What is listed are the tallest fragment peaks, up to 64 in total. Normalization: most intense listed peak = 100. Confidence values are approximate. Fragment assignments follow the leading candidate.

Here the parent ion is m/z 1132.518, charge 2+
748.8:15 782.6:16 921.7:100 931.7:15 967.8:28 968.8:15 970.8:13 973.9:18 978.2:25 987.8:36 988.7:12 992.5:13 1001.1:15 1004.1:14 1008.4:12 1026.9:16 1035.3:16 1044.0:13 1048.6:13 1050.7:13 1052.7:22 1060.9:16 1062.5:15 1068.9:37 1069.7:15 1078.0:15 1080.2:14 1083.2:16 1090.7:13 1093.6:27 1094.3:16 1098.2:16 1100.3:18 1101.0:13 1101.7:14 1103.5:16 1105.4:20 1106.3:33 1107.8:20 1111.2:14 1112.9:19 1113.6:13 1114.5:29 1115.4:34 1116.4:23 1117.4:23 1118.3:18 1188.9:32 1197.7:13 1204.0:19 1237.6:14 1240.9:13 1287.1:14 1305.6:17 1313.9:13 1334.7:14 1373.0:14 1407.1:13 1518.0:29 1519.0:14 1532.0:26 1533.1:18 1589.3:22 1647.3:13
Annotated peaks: 782.6 y6, 967.8 y8, 968.8 y8 isotope, 1068.9 y9, 1069.7 y9 isotope, 1083.2 y19++, 1240.9 y11, 1532.0 y14, 1533.1 y14 isotope
Sequences that fit:
  VNEEFNGSM(ox)TATNAFELAFR - 0.90
Theoretical neutral mass: 2263.0215 Da | Share of listed intensity explained: 15% | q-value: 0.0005 | Stretches of unproven order: N2-N6, G7-M9, T10-A11, N13-A14, F15-R20

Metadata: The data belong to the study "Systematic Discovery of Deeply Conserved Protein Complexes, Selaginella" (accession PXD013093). Sample source (organism): Selaginella moellendorffii. Proteins were digested with trypsin. Instrument | Orbitrap Fusion Lumos. Fragment m/z values are accurate only to about 0.5.